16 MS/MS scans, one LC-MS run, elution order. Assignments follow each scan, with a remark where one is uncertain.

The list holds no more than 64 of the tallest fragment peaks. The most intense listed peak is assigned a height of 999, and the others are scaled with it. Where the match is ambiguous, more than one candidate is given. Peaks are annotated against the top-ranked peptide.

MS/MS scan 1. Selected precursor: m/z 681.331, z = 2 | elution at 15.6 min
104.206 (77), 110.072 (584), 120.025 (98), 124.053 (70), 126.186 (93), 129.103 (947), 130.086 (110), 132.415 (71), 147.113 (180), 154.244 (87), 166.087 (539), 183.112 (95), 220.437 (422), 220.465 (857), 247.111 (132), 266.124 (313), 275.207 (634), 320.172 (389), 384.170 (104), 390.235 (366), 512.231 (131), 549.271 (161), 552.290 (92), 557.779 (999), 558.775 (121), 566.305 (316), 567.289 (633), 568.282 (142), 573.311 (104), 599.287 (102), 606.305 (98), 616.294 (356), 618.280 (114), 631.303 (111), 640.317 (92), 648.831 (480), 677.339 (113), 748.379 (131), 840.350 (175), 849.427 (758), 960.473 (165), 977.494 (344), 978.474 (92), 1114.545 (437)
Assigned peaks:
110.07  immonium H
129.10  y1-H2O
130.09  y1-NH3
147.11  y1
183.11  b2-CH4SO
247.11  b2
266.12  internal HQ
275.21  y2
320.17  b3-CH4SO
384.17  b3
390.24  y3
512.23  b4
549.27  y10-NH3++
557.78  y10++
606.31  y5
631.30  y11++
648.83  parent-CH4SO++
677.34  y6
748.38  y7
849.43  y8
960.47  y9-NH3
977.49  y9
1114.55  y10
Rank 1: VM(ox)HQTAATDDKK isolated at M+1
Confidence: 99%
Modified residues: oxidation on M2
Theoretical neutral mass: 1359.6453 Da
Stretches of unproven order: T8-D9

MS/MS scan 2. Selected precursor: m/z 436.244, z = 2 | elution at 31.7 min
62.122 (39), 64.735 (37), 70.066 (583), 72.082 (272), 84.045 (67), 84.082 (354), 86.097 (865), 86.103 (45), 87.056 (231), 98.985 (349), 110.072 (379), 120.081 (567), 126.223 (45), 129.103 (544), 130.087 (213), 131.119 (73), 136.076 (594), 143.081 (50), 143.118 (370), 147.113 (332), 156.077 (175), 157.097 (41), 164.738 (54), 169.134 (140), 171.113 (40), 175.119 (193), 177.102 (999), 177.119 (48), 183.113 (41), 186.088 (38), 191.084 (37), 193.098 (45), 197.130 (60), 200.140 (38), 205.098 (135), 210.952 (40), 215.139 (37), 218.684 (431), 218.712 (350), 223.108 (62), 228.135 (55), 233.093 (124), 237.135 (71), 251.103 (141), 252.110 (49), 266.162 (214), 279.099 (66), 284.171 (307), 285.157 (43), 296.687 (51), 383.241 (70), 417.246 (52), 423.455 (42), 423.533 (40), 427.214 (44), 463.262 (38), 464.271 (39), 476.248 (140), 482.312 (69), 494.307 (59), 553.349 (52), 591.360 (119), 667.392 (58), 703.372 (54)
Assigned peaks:
72.08  immonium V
84.08  immonium K-NH3
87.06  immonium N
110.07  immonium H
120.08  immonium F
129.10  y1-H2O
130.09  y1-NH3
147.11  y1
177.10  a2
205.10  b2
266.16  y2-H2O
284.17  y2
285.16  internal NAV
383.24  y3
482.31  y4
553.35  y5
667.39  y6
Rank 1: GFNAVVHK
Confidence: 95%
Modified residues: none
Theoretical neutral mass: 870.4712 Da
Stretches of unproven order: G1-F2

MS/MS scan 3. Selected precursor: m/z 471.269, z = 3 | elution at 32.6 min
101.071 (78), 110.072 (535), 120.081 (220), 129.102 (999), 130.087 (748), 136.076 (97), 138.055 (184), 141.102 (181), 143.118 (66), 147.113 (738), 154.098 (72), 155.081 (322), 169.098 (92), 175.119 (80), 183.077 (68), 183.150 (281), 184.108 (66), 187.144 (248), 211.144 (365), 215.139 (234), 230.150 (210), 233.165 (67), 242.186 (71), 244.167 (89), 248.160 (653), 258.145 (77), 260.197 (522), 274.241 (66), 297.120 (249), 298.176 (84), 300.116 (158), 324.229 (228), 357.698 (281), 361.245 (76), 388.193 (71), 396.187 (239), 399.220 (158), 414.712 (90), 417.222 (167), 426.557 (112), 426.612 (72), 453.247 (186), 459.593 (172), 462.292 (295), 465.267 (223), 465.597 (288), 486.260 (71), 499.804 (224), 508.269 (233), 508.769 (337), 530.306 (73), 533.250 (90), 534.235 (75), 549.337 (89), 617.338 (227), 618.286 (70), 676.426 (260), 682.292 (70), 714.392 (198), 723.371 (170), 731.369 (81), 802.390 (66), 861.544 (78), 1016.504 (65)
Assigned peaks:
101.07  a1
110.07  immonium H
129.10  y1-H2O
130.09  y1-NH3
147.11  y1
183.08  b2-NH3
230.15  y2-H2O
248.16  y2
297.12  b3-H2O
361.25  y3
396.19  b4-H2O
462.29  y4
465.27  parent-H2O+++
465.60  parent-NH3+++
499.80  y8++
533.25  b5-H2O
534.24  b5-NH3
549.34  y9++
676.43  y6
861.54  y7
Rank 1: QADVHK(cam)TITITK
Confidence: 75%

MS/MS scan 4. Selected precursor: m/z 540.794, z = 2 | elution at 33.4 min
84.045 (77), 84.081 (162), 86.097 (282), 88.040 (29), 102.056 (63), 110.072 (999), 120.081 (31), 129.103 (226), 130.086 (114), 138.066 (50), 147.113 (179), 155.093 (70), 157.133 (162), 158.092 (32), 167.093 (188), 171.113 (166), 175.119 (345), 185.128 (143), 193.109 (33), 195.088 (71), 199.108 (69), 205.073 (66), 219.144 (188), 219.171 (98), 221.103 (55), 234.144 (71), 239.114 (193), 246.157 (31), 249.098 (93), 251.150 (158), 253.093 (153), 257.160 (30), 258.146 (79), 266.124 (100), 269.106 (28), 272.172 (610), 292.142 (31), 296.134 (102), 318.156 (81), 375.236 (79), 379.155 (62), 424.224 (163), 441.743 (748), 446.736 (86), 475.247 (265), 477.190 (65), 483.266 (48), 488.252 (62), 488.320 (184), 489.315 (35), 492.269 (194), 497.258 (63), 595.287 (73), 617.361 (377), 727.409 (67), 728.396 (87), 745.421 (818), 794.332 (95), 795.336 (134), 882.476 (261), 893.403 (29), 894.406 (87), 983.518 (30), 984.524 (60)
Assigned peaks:
84.05  immonium E-H2O
86.10  immonium L/I
102.06  immonium E
110.07  immonium H
158.09  y1-NH3
171.11  a2
175.12  y1
199.11  b2
221.10  internal TH-H2O
239.11  internal TH
266.12  internal HQ
318.16  b3-H2O
375.24  y3
441.74  y7++
483.27  y8-H2O++
488.32  y4
492.27  y8++
617.36  y5
727.41  y6-H2O
728.40  y6-NH3
745.42  y6
882.48  y7
Rank 1: PTHQELSLR
Confidence: 99%
Modified residues: none
Theoretical neutral mass: 1079.5724 Da
Stretches of unproven order: S7-L8

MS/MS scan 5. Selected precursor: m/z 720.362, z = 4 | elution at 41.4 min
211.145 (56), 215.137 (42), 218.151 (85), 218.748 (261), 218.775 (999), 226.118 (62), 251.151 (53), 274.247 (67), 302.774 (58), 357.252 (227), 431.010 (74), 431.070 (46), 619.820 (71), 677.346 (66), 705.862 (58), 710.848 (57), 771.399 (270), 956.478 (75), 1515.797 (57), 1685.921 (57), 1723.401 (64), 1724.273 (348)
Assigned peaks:
218.15  y2
619.82  y12++
677.35  y13++
771.40  y7
Rank 1: GPGQDQEINVHIVHDGPQGKPQQAEAK isolated at M+1
Confidence: 50%

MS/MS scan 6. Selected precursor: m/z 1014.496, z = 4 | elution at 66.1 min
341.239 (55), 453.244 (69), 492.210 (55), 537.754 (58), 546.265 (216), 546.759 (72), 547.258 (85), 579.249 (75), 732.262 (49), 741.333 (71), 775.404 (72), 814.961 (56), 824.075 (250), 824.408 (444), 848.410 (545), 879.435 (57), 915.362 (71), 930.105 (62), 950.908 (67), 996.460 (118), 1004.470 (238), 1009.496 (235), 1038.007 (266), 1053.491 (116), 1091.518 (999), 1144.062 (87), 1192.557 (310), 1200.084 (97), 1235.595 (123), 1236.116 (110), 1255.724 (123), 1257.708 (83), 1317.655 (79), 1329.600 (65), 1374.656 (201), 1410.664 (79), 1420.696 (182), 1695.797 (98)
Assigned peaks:
537.75  y9-NH3++
546.27  y9++
824.08  b24+++
824.41  b24+++ M+1
848.41  b16++
879.44  y7
915.36  b9
1009.50  b19++
1038.01  b20++
1091.52  y9
1192.56  y10
1200.08  b23++
1235.60  b24++
1236.12  y22++
1329.60  b13
1374.66  b26++
1420.70  y12
1695.80  b16
Rank 1: GSDTASC(cam)HVTVVDRPLPPQGPLNAYDITPDTC(cam)TLAWK isolated at M+2
Confidence: 90%
Modified residues: carbamidomethylation on C7 and carbamidomethylation on C32
Theoretical neutral mass: 4051.9408 Da
Stretches of unproven order: G1-V9, T10-D13, R14-P15, P17-Q19, P21-N23, P29-D30, T31-K37

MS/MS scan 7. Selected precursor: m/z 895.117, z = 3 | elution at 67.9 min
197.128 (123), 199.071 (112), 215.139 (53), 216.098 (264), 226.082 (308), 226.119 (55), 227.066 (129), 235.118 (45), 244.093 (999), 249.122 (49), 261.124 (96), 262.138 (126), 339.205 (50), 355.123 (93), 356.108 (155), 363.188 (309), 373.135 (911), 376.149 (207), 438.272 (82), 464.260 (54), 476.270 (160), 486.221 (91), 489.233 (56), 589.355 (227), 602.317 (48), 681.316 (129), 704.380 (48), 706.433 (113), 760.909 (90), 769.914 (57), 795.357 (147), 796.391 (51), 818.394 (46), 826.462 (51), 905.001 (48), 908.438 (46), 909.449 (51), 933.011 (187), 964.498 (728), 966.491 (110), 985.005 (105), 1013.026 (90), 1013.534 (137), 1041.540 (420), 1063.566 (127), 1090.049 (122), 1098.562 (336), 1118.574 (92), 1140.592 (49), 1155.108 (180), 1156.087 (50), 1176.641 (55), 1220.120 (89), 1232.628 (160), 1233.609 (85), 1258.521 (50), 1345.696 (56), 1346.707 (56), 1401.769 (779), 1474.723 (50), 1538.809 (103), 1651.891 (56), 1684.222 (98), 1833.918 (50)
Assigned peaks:
197.13  internal VP
215.14  internal LT
216.10  a2
226.08  b2-H2O
226.12  internal PQ
227.07  b2-NH3
235.12  internal HP
244.09  b2
261.12  internal PY
262.14  y2
339.21  internal PQL
355.12  b3-H2O
356.11  b3-NH3
363.19  y3
373.14  b3
376.15  internal PYD
438.27  internal PQLV
476.27  y4
486.22  b4
489.23  internal PYDL
589.36  y5
602.32  internal PYDLL
704.38  y6
760.91  y13-H2O++
769.91  y13++
826.46  y14++
933.01  y17++
964.50  y8
1013.03  y18++
1013.53  y18++ M+1
1041.54  y19++
1063.57  y9
1090.05  y20-NH3++
1098.56  y20++
1155.11  y21++
1176.64  y10
1401.77  y12
1538.81  y13
1651.89  y14
Rank 1: NEELNGC(cam)GGVIHPQLVPYDLLTDK isolated at M+2
Confidence: 99%
Modified residues: carbamidomethylation on C7
Theoretical neutral mass: 2680.3167 Da
Stretches of unproven order: N1-E2, G8-V10, P13-Q14, P17-Y18, D23-K24

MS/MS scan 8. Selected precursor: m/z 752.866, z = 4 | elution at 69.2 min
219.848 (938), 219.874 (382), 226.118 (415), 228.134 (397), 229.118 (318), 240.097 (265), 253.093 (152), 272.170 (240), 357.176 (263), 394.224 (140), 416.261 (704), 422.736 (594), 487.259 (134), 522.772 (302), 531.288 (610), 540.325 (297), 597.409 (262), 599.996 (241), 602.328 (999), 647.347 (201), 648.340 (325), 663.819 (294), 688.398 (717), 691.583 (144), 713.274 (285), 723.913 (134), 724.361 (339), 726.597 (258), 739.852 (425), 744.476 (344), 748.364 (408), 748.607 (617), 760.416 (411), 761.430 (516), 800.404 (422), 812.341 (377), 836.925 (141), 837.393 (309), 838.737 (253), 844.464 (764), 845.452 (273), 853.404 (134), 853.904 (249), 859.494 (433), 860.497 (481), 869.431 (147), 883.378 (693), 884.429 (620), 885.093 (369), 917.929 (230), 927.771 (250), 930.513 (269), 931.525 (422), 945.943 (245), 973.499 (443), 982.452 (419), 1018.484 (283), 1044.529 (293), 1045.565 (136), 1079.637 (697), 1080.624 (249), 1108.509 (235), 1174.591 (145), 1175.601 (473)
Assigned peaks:
228.13  b2
357.18  b3
416.26  y3
531.29  y4
602.33  y5
663.82  y22++++
748.36  parent-H2O++++
748.61  parent-NH3++++
845.45  y7
853.40  b14++
853.90  b14++ M+1
917.93  b15++
927.77  y23+++
982.45  b16++
Rank 1: NLEHDLDNLREQVEEEAEGK(cm)ADLQR
Confidence: 40%

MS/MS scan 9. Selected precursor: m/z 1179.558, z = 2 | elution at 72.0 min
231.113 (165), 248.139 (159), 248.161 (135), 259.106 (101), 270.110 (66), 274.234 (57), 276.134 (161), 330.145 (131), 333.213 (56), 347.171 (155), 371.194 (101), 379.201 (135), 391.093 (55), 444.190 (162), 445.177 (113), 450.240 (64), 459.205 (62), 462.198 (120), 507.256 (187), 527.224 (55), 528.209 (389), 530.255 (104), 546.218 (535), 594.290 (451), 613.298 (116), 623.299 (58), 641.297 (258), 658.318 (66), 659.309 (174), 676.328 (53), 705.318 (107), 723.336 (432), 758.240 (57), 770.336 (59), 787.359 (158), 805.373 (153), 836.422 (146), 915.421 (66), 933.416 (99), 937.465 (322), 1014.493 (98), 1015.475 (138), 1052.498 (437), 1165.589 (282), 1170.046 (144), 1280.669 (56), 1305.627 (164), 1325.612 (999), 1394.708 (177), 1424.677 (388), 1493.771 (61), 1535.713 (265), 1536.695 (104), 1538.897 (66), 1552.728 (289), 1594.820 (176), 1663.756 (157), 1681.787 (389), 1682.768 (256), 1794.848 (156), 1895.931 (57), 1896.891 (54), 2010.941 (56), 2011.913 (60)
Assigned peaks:
248.14  a2
248.16  y2
259.11  b2-NH3
276.13  b2
330.15  b3-NH3
347.17  b3
371.19  internal LEQ
379.20  y3
444.19  b4-H2O
445.18  b4-NH3
450.24  y4
462.20  b4
507.26  y5
546.22  b5-NH3
594.29  y6
658.32  b6-H2O
659.31  b6-NH3
676.33  b6
705.32  y7-H2O
723.34  y7
787.36  b7-H2O
805.37  b7
836.42  y8
915.42  b8-H2O
933.42  b8
937.47  y9
1014.49  b9-H2O
1015.48  b9-NH3
1052.50  y10
1165.59  y11
1170.05  parent-H2O++
1305.63  b11
1325.61  y12
1424.68  y13
1535.71  y14-NH3
1552.73  y14
1663.76  y15-H2O
1681.79  y15
1794.85  y16
1895.93  y17
2010.94  y18
Rank 1: QFADTLEQVC(cam)IDTIESGAMTK isolated at M+1
Confidence: 99%
Modified residues: carbamidomethylation on C10
Theoretical neutral mass: 2356.0927 Da
Stretches of unproven order: Q1-F2, T20-K21

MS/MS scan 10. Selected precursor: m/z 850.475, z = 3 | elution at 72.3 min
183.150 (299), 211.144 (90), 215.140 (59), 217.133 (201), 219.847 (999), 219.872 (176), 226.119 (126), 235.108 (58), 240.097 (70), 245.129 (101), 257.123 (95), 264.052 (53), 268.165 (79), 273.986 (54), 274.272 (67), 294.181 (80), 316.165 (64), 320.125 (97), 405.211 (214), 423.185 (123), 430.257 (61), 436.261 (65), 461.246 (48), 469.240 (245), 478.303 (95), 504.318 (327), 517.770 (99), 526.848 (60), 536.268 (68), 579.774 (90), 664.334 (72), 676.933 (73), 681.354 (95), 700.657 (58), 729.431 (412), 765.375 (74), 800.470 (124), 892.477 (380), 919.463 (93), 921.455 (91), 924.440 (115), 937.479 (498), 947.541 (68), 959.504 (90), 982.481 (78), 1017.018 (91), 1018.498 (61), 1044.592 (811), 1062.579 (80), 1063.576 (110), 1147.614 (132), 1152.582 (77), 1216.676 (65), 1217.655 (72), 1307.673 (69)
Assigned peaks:
226.12  b2
294.18  y2
316.17  internal APF
423.19  b4-NH3
504.32  y4
536.27  b5-NH3
664.33  b6-NH3
681.35  b6
729.43  y6
800.47  y7
919.46  b8-H2O
937.48  b8
947.54  y8
1044.59  y9
1147.61  b10
1216.68  y11
Rank 1: QPVDIQQQPLIATAPFAPQPIFK isolated at M+2
Confidence: 99%
Modified residues: none
Theoretical neutral mass: 2546.3897 Da
Stretches of unproven order: Q1-P2, V3-Q6, P9-L10, I11-A12, T13-A14, P18-Q19, P20-I21, F22-K23

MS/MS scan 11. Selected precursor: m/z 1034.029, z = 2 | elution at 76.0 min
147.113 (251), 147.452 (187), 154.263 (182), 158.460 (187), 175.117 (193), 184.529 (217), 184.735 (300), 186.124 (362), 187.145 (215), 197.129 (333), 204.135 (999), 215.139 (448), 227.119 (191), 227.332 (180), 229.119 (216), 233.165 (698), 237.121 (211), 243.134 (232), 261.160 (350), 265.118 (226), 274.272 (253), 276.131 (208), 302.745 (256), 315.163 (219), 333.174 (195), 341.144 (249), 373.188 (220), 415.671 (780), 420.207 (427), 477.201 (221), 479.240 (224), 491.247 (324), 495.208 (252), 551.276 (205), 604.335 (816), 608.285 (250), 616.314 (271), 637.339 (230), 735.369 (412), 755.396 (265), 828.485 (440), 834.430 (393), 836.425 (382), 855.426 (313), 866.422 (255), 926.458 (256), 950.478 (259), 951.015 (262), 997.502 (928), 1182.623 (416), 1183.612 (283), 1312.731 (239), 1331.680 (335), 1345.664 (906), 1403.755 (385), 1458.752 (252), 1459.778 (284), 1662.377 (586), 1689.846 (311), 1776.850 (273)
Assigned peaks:
147.11  y1
186.12  y2-H2O
187.15  a2
197.13  b2-H2O
204.14  y2
215.14  b2
315.16  y3-H2O
333.17  y3
420.21  y4
491.25  y5
495.21  internal TYTE
604.34  y6
608.29  b5
735.37  y7
834.43  y8
836.43  y14-H2O++
866.42  b7-H2O
997.50  y9
1183.61  y10
1459.78  y12
1689.85  y14
Rank 1: ITYTELYK(cm)YVMLASEGK
Confidence: 75%

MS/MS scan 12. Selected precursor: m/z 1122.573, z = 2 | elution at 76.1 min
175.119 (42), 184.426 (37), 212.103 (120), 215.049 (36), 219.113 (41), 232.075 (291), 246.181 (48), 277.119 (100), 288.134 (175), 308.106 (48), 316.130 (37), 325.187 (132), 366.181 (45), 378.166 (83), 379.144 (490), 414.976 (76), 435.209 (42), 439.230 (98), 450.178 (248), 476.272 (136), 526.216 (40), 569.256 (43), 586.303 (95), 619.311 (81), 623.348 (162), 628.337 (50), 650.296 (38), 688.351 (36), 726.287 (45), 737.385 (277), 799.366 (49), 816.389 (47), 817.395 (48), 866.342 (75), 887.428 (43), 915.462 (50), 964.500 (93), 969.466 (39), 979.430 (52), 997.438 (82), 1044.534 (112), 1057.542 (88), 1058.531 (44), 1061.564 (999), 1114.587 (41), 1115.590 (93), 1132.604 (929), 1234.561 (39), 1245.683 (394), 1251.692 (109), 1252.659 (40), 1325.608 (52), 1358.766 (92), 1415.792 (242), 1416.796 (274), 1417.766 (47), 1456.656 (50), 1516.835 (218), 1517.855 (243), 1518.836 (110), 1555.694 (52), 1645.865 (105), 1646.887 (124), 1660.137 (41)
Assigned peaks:
212.10  internal PN
219.11  internal FA
232.08  b2
246.18  y2
277.12  internal FE
308.11  internal C(cam)F
325.19  internal PNI
366.18  internal FAF
378.17  internal FET
379.14  b3
439.23  internal PNIN
450.18  b4
476.27  y4
526.22  internal C(cam)FAF
586.30  internal PNINF
623.35  y5
726.29  b6
737.39  y6
866.34  b8-H2O
964.50  y8
979.43  b9-H2O
997.44  b9
1044.53  y9-NH3
1061.56  y9
1114.59  y10-H2O
1115.59  y10-H2O M+1
1132.60  y10
1245.68  y11
1358.77  y12
1415.79  y13
1416.80  y13 M+1
1516.84  y14
1645.87  y15
Rank 1: AC(cam)FAFETGLIAPNINFTEVK isolated at M+2
Confidence: 99%
Modified residues: carbamidomethylation on C2
Theoretical neutral mass: 2241.1140 Da
Stretches of unproven order: A1-C2, N13-I14, T17-E18, V19-K20

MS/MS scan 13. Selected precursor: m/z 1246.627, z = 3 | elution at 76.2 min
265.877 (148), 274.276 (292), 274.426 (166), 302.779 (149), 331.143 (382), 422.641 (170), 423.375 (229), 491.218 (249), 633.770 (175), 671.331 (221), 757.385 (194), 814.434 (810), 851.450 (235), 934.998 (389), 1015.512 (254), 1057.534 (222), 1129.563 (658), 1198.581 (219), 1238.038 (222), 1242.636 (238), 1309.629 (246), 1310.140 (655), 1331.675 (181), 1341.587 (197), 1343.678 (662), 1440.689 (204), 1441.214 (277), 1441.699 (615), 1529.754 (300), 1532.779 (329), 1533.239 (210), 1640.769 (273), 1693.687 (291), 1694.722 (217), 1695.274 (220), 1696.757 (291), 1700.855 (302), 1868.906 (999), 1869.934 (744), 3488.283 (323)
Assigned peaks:
331.14  b3
491.22  y4
671.33  b11++
814.43  y7
1015.51  y9
1057.53  b9
1129.56  y10
1242.64  y11
1331.68  y24-NH3++
1343.68  y12
1529.75  y13
1640.77  b14
Rank 1: C(cam)GLIFHTDIHFIGEPAPEATWTLNSNPLLSNDR isolated at M+2
Confidence: 90%
Modified residues: carbamidomethylation on C1
Theoretical neutral mass: 3734.8151 Da
Stretches of unproven order: C1-L3, I4-I9, H10-F11, I12-E14, P15-T20, S25-N26, P27-L29, S30-R33

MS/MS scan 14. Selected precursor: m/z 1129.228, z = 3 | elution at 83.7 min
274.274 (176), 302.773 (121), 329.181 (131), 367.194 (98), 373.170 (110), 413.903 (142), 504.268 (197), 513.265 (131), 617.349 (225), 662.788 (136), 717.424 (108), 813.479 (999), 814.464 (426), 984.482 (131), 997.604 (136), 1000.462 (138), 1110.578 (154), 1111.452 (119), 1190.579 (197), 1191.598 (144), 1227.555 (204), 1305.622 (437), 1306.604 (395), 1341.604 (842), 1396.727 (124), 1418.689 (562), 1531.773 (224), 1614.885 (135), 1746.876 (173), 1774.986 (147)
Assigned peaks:
329.18  internal LSQ
373.17  y3-H2O
504.27  y4
513.27  b5
617.35  y5
662.79  b12-NH3++
813.48  y7
1190.58  y10
1227.56  b11
1305.62  y11
1341.60  b12
1418.69  y12
1531.77  y13
1746.88  y15
Rank 1: VIEGNHTTM(ox)LDNPSLSQIIDDFDPVLLEDK isolated at M+1
Confidence: 90%
Modified residues: oxidation on M9
Theoretical neutral mass: 3383.6443 Da
Stretches of unproven order: V1-N5, H6-D11, P13-L15, S16-Q17, D21-D23, P24-V25, L27-K30

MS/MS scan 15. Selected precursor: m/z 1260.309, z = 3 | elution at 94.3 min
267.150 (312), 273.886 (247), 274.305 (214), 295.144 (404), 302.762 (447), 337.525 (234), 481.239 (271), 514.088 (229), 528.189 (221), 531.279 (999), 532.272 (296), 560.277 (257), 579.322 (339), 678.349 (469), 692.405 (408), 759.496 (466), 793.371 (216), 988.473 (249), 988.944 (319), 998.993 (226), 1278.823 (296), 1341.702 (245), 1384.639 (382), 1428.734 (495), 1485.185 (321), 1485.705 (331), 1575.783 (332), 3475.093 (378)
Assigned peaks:
531.28  y5
579.32  b5
678.35  y6
692.41  b6
988.47  b17++
1341.70  y12
1428.73  y13
1485.19  b26-NH3++
1575.78  y14
Rank 1: LTNLHLGEQFSDNDLYDLLFSSIVNHIFPEASK isolated at M+2
Confidence: 45%
Other possibilities: LTNLHLGEQFSDN(deam)DLYDLLFSSIVNHIFPEASK isolated at M+1, probability 15%
The extra dalton could be deamidation or an isotope peak.

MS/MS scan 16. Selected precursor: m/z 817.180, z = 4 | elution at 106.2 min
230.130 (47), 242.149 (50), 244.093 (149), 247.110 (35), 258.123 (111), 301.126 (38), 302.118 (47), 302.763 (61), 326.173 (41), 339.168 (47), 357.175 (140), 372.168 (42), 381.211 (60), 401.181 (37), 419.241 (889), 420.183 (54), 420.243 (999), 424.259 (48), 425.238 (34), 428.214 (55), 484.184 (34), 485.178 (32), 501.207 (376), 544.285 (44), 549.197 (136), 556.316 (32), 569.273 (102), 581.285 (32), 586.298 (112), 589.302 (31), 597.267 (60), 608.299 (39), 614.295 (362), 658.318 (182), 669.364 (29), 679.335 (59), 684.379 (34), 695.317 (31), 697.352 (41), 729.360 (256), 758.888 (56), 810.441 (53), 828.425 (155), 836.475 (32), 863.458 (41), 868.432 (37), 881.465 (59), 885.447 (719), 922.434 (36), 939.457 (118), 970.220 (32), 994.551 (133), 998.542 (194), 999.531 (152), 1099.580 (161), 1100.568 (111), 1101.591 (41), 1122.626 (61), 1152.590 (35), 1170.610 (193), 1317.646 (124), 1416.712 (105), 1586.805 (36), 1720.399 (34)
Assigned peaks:
230.13  a2
242.15  internal LAG
244.09  internal NE
247.11  internal VM(ox)
258.12  b2
326.17  internal IPD
339.17  internal NEI-H2O
357.18  internal NEI
372.17  b3
381.21  y3
425.24  internal PDIV
484.18  b4-NH3
501.21  b4
544.29  y4
586.30  a5
597.27  b5-NH3
614.30  b5
658.32  y5
729.36  y6
828.43  y7
868.43  y8-NH3
885.45  y8
922.43  b8-NH3
939.46  b8
998.54  y9
1099.58  y10
1152.59  b11
1170.61  y11
1317.65  y12
1416.71  y13
1586.81  y15
Rank 1: AWNEIPDIVGGSALALAGIVM(ox)ATIGVANYYAK isolated at M+1
Confidence: 99%
Modified residues: oxidation on M21
Theoretical neutral mass: 3263.6900 Da
Stretches of unproven order: A1-W2, P6-I8, V9-G11, S12-A17, G18-I19, Y30-K32

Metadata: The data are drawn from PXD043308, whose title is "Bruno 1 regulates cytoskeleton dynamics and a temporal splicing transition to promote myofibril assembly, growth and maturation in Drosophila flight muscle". Derived from Drosophila melanogaster. Sample details: material: flight muscle. The protease used was trypsin. Instrument: Q Exactive HF, HCD.